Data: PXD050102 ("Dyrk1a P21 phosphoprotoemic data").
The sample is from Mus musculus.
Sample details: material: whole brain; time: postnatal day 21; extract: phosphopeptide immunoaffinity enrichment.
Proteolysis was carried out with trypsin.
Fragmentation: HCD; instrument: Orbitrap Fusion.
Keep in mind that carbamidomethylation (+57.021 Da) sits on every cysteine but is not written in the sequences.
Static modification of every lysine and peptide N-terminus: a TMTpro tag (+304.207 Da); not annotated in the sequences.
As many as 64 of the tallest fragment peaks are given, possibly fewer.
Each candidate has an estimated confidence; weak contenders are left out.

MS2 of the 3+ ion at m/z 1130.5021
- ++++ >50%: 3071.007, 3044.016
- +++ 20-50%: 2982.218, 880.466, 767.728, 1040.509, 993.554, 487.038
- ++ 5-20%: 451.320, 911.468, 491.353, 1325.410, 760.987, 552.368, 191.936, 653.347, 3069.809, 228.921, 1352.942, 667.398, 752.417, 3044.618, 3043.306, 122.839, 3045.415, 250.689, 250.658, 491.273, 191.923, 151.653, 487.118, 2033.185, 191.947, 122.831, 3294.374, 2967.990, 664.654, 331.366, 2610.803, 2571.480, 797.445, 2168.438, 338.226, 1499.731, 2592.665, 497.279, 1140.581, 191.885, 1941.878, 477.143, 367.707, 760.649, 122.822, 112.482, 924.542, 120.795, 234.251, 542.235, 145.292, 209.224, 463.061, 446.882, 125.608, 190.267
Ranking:
1. SSSSVQLM[+15.9949]ES[+79.9663]S[+79.9663]ESTNTTIEDEDTK (prob. 10%)
2. SSSSVQLM[+15.9949]ES[+79.9663]SES[+79.9663]TNTTIEDEDTK (prob. 10%)
3. SSSSVQLM[+15.9949]ESS[+79.9663]ES[+79.9663]TNTTIEDEDTK (prob. 10%)
4. SSSSVQLM[+15.9949]ES[+79.9663]SESTNT[+79.9663]TIEDEDTK (prob. 5%)
Localization is not certain.
Peak identities (top candidate): {"y1": 451.320, "y2": 552.368, "b4": 653.347, "y3": 667.398, "b5": 752.417, "b6": 880.466, "y5": 911.468, "b7": 993.554, "y6": 1040.509, "b8": 1140.581}